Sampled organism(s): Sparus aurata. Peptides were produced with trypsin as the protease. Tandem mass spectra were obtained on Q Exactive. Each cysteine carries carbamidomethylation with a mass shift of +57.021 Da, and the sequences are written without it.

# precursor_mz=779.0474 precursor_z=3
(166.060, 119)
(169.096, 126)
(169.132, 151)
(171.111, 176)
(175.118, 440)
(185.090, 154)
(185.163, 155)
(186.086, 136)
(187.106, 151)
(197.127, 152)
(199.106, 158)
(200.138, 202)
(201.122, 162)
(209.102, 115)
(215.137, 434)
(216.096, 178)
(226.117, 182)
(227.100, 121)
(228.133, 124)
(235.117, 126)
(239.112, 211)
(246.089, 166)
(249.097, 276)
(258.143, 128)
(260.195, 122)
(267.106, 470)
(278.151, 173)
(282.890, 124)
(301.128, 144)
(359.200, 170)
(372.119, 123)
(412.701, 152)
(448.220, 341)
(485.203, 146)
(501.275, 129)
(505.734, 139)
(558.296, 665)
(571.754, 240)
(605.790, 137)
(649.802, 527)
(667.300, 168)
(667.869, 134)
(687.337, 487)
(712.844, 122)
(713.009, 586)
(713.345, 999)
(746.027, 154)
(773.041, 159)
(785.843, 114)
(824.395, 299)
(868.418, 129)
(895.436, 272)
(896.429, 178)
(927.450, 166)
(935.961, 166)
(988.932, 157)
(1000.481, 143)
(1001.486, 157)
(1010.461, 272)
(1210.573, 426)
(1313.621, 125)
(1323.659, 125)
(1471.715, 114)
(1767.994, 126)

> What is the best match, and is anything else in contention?
TPHEGTIEFISLDAHEGAAPSR
ID confidence: confident, 99%
Other contenders: n/a

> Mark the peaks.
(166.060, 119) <?>
(169.096, 126) <?>
(169.132, 151) <?>
(171.111, 176) <a2>
(175.118, 440) <y1>
(185.090, 154) <?>
(185.163, 155) <?>
(186.086, 136) <?>
(187.106, 151) <?>
(197.127, 152) <?>
(199.106, 158) <b2>
(200.138, 202) <?>
(201.122, 162) <?>
(209.102, 115) <?>
(215.137, 434) <?>
(216.096, 178) <?>
(226.117, 182) <?>
(227.100, 121) <?>
(228.133, 124) <?>
(235.117, 126) <?>
(239.112, 211) <?>
(246.089, 166) <?>
(249.097, 276) <?>
(258.143, 128) <?>
(260.195, 122) <?>
(267.106, 470) <?>
(278.151, 173) <?>
(282.890, 124) <?>
(301.128, 144) <?>
(359.200, 170) <y3>
(372.119, 123) <?>
(412.701, 152) <y8++>
(448.220, 341) <y9++>
(485.203, 146) <?>
(501.275, 129) <y5>
(505.734, 139) <y10++>
(558.296, 665) <y6>
(571.754, 240) <?>
(605.790, 137) <y12++>
(649.802, 527) <?>
(667.300, 168) <?>
(667.869, 134) <?>
(687.337, 487) <y7>
(712.844, 122) <?>
(713.009, 586) <y20+++>
(713.345, 999) <y20+++ isotope>
(746.027, 154) <?>
(773.041, 159) <parent-H2O+++>
(785.843, 114) <?>
(824.395, 299) <y8>
(868.418, 129) <?>
(895.436, 272) <y9>
(896.429, 178) <?>
(927.450, 166) <y18-NH3++>
(935.961, 166) <y18++>
(988.932, 157) <?>
(1000.481, 143) <y19++>
(1001.486, 157) <?>
(1010.461, 272) <y10>
(1210.573, 426) <y12>
(1313.621, 125) <?>
(1323.659, 125) <y13>
(1471.715, 114) <?>
(1767.994, 126) <?>